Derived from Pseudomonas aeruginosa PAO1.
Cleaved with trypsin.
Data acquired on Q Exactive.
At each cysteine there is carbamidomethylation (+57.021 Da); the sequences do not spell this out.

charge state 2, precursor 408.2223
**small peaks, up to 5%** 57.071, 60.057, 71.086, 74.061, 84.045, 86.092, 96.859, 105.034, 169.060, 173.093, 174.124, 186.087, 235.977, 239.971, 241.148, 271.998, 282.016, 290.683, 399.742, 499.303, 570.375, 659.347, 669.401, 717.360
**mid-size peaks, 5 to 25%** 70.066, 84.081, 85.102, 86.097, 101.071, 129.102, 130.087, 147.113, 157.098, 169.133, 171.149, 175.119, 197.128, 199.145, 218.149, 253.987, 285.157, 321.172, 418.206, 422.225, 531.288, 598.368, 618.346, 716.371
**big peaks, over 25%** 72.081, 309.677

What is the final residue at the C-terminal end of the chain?
Arginine, written R.

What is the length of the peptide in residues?
It has 7 residues.

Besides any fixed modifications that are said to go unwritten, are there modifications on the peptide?
No modification to report.

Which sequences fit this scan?
* VGQINER [95%]

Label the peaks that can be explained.
imm. V (72.081); imm. E-H2O (84.045); imm. L/I (86.097); imm. Q (101.071); a2 (129.102); b2 (157.098); y1 (175.119); int GQ (186.087); b3 (285.157); y5-H2O^2 (321.172); y3 (418.206); y4 (531.288); y5 (659.347); y6 (716.371)

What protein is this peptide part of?
Probable chemotaxis transducer (PA1608, Q9I3B3), residues 473 to 479.